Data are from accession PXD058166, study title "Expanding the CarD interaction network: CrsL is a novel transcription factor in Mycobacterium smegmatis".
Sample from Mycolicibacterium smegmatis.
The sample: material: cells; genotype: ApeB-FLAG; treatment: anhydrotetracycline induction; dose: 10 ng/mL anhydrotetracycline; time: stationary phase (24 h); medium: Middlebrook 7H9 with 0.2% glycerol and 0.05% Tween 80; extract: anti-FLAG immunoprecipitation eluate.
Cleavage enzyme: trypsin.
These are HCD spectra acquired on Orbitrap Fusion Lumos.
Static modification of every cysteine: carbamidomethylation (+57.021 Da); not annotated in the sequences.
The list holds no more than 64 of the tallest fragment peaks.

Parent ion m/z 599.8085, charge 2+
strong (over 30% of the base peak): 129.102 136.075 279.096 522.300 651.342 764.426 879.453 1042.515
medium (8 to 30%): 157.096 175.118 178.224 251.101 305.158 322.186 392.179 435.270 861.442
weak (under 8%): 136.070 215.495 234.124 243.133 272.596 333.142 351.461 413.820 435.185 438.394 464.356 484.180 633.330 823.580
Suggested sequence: GVYDLESIFR
Match confidence: 99%
Formula: C55H83N13O17 | Calculated mass: 1197.6030 Da | Intensity explained: 88% | Bonds covered: 8 of 9 | Source protein: Cytosine/purine/uracil/thiamine/allantoin permease family protein (MSMEG_1683, A0QT21) | Protein's organism: Mycolicibacterium smegmatis | Order taken from the database: G1-V2
Assigned peaks: imm Y 136.08; y5 651.34; a2 129.10; y6 764.43; y4 522.30; y7 879.45; y8 1042.52; int(YD) 279.10; b2 157.10; y2 322.19; y3 435.27; y1 175.12; int(YD-28) 251.10; y2-17 305.16; int(YDL) 392.18; y7-18 861.44; int(LE) 243.13; y5-18 633.33; b4 435.19